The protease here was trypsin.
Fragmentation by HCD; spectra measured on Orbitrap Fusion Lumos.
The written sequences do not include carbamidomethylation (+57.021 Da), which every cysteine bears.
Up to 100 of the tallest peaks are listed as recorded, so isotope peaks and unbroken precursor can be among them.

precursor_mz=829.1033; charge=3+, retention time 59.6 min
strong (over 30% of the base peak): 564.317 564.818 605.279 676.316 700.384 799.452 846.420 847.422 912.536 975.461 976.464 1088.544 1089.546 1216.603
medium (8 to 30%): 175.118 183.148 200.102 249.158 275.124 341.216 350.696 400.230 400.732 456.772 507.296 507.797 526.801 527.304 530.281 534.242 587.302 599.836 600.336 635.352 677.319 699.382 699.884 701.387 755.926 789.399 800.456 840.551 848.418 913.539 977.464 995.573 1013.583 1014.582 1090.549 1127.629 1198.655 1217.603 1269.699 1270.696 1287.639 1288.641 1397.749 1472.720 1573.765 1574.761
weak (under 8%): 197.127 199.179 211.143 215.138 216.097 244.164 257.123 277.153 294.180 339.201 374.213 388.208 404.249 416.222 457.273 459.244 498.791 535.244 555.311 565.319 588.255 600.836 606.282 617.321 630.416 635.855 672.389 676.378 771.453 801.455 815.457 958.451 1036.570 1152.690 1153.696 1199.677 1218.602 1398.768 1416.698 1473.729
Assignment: HHLAAGIVLTGGAAQIEGLAACAQR - 99%
PTMs: only the fixed ones
Error: -5.6 ppm
Share of listed intensity explained: 89%
Bond coverage: 21 of 24
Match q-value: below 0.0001
Observed mass: 2484.288 Da
Peaks accounted for:
m/z 975.461: y9
m/z 846.420: y8
m/z 799.452: b8
m/z 1088.544: y10
m/z 976.464: y9 13C
m/z 700.384: b7
m/z 676.316: y6
m/z 605.279: y5
m/z 1216.603: y11
m/z 1089.546: y10 13C
m/z 912.536: b9
m/z 847.422: y8 13C
m/z 564.317: b12(2+)
m/z 564.818: b12(2+) 13C
m/z 599.836: b13(2+)
m/z 800.456: b8 13C
m/z 526.801: b11-H2O(2+)
m/z 1217.603: y11 13C
m/z 400.230: b8(2+)
m/z 1287.639: y12
m/z 1269.699: b14
m/z 789.399: y7
m/z 534.242: y4
m/z 701.387: b7 13C
m/z 507.296: b10(2+)
m/z 977.464: y9 13C2
m/z 1198.655: b13
m/z 456.772: b9(2+)
m/z 699.382: b15(2+)
m/z 587.302: b6
m/z 341.216: AGIV internal
m/z 677.319: y6 13C
m/z 175.118: y1
m/z 913.539: b9 13C
m/z 275.124: b2
m/z 1270.696: b14 13C
m/z 1288.641: y12 13C
m/z 600.336: b13(2+) 13C
m/z 527.304: b11-H2O(2+) 13C
m/z 1472.720: y15
m/z 1573.765: y16
m/z 1397.749: b15
m/z 200.102: AQ internal
m/z 400.732: b8(2+) 13C
m/z 1090.549: y10 13C2
m/z 995.573: b10-H2O
m/z 507.797: b10(2+) 13C
m/z 635.352: b14(2+)
m/z 530.281: b5
m/z 1127.629: b12
m/z 699.884: b15(2+) 13C
m/z 1013.583: b10
m/z 1014.582: b10 13C
m/z 755.926: b16(2+)
m/z 1574.761: y16 13C
m/z 848.418: y8 13C2
m/z 350.696: b7(2+)
m/z 374.213: y3
m/z 1473.729: y15 13C
m/z 606.282: y5 13C
m/z 215.138: LT internal
m/z 459.244: b4
m/z 635.855: b14(2+) 13C
m/z 457.273: b9(2+) 13C
m/z 555.311: b12-H2O(2+)
m/z 771.453: a8
m/z 1218.602: y11 13C2
m/z 388.208: b3
m/z 801.455: b8 13C2
m/z 565.319: b12(2+) 13C2
m/z 216.097: TGG internal
m/z 672.389: a7
m/z 197.127: LT-H2O internal
m/z 257.123: GGAA internal
m/z 600.836: b13(2+) 13C2
m/z 535.244: y4 13C
m/z 588.255: y5-NH3